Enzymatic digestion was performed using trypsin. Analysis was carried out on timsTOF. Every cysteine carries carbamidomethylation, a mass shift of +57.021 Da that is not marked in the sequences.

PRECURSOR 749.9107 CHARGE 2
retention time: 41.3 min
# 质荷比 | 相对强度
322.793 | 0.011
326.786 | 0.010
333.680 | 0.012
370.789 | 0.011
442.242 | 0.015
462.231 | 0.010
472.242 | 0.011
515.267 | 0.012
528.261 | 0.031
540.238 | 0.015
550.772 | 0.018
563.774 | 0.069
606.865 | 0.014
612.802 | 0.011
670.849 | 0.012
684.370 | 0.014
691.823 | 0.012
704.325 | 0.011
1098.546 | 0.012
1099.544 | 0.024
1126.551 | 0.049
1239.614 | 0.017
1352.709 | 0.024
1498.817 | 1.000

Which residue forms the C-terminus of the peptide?
Lysine, written K.

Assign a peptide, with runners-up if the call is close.
#1 RVADLEQENALLK	near certain, 99%

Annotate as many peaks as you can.
333.680 [b6-H2O++]; 442.242 [b4]; 462.231 [b8-H2O++]; 528.261 [b9++]; 563.774 [b10++]; 684.370 [b6]; 1126.551 [b10]; 1239.614 [b11]; 1352.709 [b12]; 1498.817 [parent]

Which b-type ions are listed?
b4, b6, b9, b10, b11 and b12.

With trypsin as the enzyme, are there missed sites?
1 in total, after R1.